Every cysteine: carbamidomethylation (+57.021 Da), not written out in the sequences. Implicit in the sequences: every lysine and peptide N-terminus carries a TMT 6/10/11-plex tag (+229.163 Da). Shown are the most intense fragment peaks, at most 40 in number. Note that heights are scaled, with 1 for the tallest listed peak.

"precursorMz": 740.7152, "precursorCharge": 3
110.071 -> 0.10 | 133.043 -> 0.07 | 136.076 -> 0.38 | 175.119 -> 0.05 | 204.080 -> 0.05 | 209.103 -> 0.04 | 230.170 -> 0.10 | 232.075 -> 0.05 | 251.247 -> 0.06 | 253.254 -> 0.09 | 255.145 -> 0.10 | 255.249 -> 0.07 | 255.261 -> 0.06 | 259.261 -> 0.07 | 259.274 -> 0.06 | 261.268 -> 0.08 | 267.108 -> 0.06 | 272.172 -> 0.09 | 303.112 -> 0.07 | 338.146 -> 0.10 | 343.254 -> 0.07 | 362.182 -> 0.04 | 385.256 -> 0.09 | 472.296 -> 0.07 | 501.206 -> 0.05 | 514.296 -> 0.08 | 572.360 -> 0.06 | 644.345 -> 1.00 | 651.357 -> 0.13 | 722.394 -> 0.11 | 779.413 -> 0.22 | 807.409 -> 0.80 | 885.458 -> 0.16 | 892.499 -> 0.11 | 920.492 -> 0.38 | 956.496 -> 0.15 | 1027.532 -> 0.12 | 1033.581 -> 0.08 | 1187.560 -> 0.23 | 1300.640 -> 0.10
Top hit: IEGDYIICAAYAHELPR (near certain, 99%)
PTMs: only the fixed ones; Chemical formula: C97[13C]4H155N24[15N]O29S; Intensity explained: 90%; Bond coverage: 15 of 16; Protein: Large ribosomal subunit protein uL18 (MGAL_10B016514, A0A8B6GGN9); Residues: 69-85; Precursor neutral mass: 2219.124 Da; Stretches of unproven order: G3-D4
Matched peaks:
175.119: y1
272.172: y2
385.256: y3
514.296: y4
651.357: y5
722.394: y6
885.458: y7
956.496: y8
1027.532: y9
1187.560: y10
1300.640: y11
343.254: b1
472.296: b2
644.345: b4
807.409: b5
920.492: b6
1033.581: b7
255.145: y2-NH3
779.413: a5
892.499: a6
204.080: int CA-CO
209.103: int AH
232.075: int CA
267.108: int HE
303.112: int CAA
338.146: int AHE
501.206: int YAHE
110.071: imm(H)
133.043: imm(C(cam))
136.076: imm(Y)
230.170: intact tag

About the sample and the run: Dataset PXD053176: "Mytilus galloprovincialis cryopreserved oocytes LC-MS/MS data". The sample analysed here came from Mytilus galloprovincialis. Sample details: material: oocytes; multiplexed conditions: seawater control, DMSO 1.5 M, ethylene glycol 1.5 M, each cryoprotectant with flash freezing or monitored slow freezing; fraction: 3. Protease used: trypsin. The peptides were measured on LTQ Orbitrap Elite.